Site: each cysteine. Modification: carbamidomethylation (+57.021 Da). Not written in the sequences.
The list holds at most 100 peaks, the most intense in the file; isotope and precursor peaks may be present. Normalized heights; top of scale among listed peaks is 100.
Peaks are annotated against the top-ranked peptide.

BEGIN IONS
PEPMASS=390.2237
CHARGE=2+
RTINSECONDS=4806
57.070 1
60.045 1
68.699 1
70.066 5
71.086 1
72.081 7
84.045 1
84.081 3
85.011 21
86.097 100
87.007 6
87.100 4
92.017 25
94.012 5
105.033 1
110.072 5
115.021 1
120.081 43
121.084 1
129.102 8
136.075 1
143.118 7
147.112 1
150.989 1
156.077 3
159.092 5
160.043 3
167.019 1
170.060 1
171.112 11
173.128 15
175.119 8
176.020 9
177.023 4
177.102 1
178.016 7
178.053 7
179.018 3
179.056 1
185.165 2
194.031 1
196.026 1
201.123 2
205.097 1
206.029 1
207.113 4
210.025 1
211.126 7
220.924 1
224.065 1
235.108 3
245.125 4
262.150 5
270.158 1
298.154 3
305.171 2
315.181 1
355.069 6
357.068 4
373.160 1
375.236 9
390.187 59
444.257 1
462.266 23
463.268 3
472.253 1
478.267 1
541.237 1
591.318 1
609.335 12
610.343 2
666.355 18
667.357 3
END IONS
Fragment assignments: [(175.119, "y1"), (262.150, "y2"), (375.236, "y3"), (462.266, "y4"), (609.335, "y5"), (305.171, "y5++"), (666.355, "y6"), (171.112, "b2"), (245.125, "y2-NH3"), (444.257, "y4-H2O"), (591.318, "y5-H2O"), (143.118, "a2"), (173.128, "int SI-CO"), (177.102, "int GF-CO"), (201.123, "int SI"), (205.097, "int GF"), (207.113, "int FS-CO"), (235.108, "int FS"), (60.045, "Imm-S"), (86.097, "Imm-L/I"), (120.081, "Imm-F"), (87.100, "Imm-L/I isotope"), (121.084, "Imm-F isotope"), (463.268, "y4 isotope"), (610.343, "y5 isotope"), (667.357, "y6 isotope")]
Peptide call: LGFSISR 99%
Theoretical neutral mass: 778.4337 Da; Precursor mass error: -1.1 ppm; Explained intensity: 55%; Order not fixed by the main ion series: none

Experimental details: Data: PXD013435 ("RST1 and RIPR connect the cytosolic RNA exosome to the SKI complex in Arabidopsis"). Sample from Arabidopsis thaliana. Experimental condition: strain: Col-0; material: flower buds. Proteolysis was carried out with trypsin. MS/MS acquired on Q Exactive.